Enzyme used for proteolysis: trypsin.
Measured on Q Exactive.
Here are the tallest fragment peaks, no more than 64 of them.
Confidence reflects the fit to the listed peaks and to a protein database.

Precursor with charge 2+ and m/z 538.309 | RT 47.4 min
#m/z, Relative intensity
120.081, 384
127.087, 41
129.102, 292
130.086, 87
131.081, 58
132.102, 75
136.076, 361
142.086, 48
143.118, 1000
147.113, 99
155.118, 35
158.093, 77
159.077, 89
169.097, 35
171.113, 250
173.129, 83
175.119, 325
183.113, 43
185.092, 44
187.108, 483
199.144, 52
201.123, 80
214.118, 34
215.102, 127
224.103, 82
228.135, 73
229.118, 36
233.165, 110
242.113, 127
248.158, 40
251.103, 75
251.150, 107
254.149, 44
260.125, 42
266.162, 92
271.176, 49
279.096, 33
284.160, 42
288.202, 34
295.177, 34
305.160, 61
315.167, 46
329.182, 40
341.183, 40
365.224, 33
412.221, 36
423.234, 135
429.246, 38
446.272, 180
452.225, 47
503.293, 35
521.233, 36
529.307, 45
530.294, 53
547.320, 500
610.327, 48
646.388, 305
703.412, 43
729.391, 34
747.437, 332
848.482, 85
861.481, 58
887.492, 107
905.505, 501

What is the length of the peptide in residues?
11 residues.

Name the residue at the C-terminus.
Arginine (R).

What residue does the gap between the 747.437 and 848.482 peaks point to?
Measured gap 101.045 versus residue mass 101.048: a match to threonine (T).

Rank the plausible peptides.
{"GIGTTVTGTLR": "99%"}

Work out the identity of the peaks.
internal GT-CO	131.08
a2	143.12
y1-NH3	158.09
internal GT	159.08
b2	171.11
internal TV-CO	173.13
y1	175.12
internal TV-H2O	183.11
internal TV	201.12
b3	228.14
internal GTT-H2O	242.11
internal GTT	260.13
y2-NH3	271.18
y2	288.20
b4	329.18
b5-H2O	412.22
y4-NH3	429.25
y4	446.27
y5-NH3	530.29
y5	547.32
y6	646.39
y7	747.44
y8	848.48
y9-H2O	887.49
y9	905.51

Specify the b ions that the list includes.
b2, b3 and b4.